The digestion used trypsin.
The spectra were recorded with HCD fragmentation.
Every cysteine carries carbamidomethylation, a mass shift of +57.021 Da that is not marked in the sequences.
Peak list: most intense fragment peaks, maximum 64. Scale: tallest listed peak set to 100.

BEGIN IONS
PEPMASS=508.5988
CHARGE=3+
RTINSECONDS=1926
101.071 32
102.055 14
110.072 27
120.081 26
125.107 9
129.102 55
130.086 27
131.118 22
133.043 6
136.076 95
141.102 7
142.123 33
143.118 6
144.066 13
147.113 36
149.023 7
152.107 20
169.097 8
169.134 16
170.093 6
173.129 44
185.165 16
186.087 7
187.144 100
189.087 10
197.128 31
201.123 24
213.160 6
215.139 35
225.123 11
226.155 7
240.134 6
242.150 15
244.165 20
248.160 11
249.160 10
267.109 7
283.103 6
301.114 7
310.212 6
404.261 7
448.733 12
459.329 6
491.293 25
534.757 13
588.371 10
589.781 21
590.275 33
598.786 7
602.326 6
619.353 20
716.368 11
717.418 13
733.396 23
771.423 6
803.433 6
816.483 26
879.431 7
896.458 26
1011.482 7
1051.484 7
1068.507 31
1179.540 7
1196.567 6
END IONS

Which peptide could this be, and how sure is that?
LTLQGDYNQSRTK - 99%

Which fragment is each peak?
101.071 -> immonium Q, 129.102 -> y1-H2O, 130.086 -> y1-NH3, 136.076 -> immonium Y, 147.113 -> y1, 186.087 -> internal QG, 187.144 -> a2, 197.128 -> b2-H2O, 215.139 -> b2, 242.150 -> internal LQ, 248.160 -> y2, 301.114 -> internal QGD, 310.212 -> b3-H2O, 404.261 -> y3, 448.733 -> y7++, 491.293 -> y4, 534.757 -> y9++, 589.781 -> y10-H2O++, 590.275 -> y10-NH3++, 598.786 -> y10++, 602.326 -> y5-NH3, 619.353 -> y5, 716.368 -> y6-NH3, 733.396 -> y6, 879.431 -> y7-NH3, 896.458 -> y7, 1011.482 -> y8, 1051.484 -> y9-NH3, 1068.507 -> y9, 1179.540 -> y10-NH3, 1196.567 -> y10

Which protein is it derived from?
Mitotic spindle assembly checkpoint protein MAD1 (Mad1l1, Q9WTX8), residues 529 to 541.

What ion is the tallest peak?
The ion a2 accounts for m/z 187.144: the first 2 residues (LT), charge 1+, minus CO.

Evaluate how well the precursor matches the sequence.
With a calculated m/z of 508.5986, the error comes to +0.4 ppm.